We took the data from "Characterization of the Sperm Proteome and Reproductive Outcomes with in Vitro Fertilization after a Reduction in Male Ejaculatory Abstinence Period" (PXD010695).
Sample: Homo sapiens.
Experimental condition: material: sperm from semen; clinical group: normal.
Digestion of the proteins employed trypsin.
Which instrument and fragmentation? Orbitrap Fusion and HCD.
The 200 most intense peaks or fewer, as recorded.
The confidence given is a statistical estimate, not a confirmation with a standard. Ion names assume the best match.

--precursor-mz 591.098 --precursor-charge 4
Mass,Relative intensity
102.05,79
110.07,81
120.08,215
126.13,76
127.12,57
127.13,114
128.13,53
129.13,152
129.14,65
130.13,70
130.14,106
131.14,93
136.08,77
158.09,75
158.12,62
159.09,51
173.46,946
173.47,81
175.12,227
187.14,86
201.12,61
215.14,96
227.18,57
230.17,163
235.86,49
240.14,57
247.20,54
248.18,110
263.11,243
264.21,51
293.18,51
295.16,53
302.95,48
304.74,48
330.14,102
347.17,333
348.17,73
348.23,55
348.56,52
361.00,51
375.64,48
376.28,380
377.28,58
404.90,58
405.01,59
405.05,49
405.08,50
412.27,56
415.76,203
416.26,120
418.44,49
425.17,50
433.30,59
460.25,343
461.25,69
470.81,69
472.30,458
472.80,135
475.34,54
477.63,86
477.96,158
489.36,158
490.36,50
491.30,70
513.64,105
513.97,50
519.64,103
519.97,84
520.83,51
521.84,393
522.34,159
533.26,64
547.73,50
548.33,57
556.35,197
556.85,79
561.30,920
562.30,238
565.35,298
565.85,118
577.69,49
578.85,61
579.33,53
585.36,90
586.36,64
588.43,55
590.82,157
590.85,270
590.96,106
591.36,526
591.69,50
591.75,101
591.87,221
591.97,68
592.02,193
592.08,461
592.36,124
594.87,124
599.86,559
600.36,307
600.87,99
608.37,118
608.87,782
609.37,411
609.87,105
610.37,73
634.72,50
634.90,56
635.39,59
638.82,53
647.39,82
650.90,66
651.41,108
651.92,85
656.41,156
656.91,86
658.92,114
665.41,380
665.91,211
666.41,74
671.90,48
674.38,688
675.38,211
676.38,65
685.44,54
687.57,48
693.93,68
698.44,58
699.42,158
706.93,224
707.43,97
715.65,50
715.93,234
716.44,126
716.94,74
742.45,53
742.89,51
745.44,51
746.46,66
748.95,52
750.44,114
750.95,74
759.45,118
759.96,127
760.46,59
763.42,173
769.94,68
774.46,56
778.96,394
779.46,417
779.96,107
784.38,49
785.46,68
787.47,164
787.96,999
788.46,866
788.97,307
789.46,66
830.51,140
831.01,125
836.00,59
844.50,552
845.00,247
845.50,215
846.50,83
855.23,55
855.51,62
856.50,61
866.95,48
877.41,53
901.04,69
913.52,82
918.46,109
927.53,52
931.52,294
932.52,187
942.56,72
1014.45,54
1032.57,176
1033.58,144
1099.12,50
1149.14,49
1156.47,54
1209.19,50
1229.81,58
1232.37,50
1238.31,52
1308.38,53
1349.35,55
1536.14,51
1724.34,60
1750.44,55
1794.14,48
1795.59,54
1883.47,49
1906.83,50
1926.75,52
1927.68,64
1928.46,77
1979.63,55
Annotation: 175.12: y1+, 347.17: y3+, 460.25: y4+, 561.30: y5+, 674.38: y6+, 787.47: y7+, 844.50: y8+, 931.52: y9+, 1032.57: y10+, 830.51: b4+, 415.76: b4++, 472.30: b5++, 521.84: b6++, 565.35: b7++, 608.87: b8++, 665.41: b9++, 715.93: b10++, 759.45: b11++, 787.96: b12++, 901.04: b14++, 158.09: y1-NH3+, 330.14: y3-NH3+, 913.52: y9-H2O+, 556.35: b7-H2O++, 599.86: b8-H2O++, 656.41: b9-H2O++, 706.93: b10-H2O++, 750.44: b11-H2O++, 778.96: b12-H2O++, 942.56: b15-H2O++, 187.14: internal LT-CO, 201.12: internal SL, 215.14: internal LT, 227.18: internal LL, 685.44: internal K[TMT6plex]DLV, 230.17: intact tag, 126.13: tag reporter, 127.12: tag reporter, 127.13: tag reporter, 128.13: tag reporter, 129.13: tag reporter, 129.14: tag reporter, 130.13: tag reporter, 130.14: tag reporter, 131.14: tag reporter, 348.17: y3+ isotope, 416.26: b4++ isotope, 461.25: y4+ isotope, 472.80: b5++ isotope, 522.34: b6++ isotope, 556.85: b7-H2O++ isotope, 562.30: y5+ isotope, 565.85: b7++ isotope, 600.36: b8-H2O++ isotope, 600.87: b8-H2O++ 2nd isotope, 609.37: b8++ isotope, 609.87: b8++ 2nd isotope, 610.37: b8++ 3rd isotope, 656.91: b9-H2O++ isotope, 665.91: b9++ isotope, 666.41: b9++ 2nd isotope, 675.38: y6+ isotope, 676.38: y6+ 2nd isotope, 707.43: b10-H2O++ isotope, 716.44: b10++ isotope, 716.94: b10++ 2nd isotope, 750.95: b11-H2O++ isotope, 759.96: b11++ isotope, 760.46: b11++ 2nd isotope, 779.46: b12-H2O++ isotope, 779.96: b12-H2O++ 2nd isotope, 788.46: b12++ isotope, 788.97: b12++ 2nd isotope, 789.46: b12++ 3rd isotope, 845.50: y8+ isotope, 846.50: y8+ 2nd isotope, 932.52: y9+ isotope, 1033.58: y10+ isotope
Peptide: [TMT6plex]-AGK[TMT6plex]DLVSSLTSGLLTIGDR, near certain, 99%
PTMs: a TMT 6/10/11-plex tag on the N-terminus and a TMT 6/10/11-plex tag on K3; Formula: C97[13C]8H183N25[15N]2O33; Calculated monoisotopic mass: 2360.3681 Da; Matched intensity: 59%; Backbone bonds with an ion: 14 of 18; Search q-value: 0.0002; Order taken from the database: A1-D4, G17-D18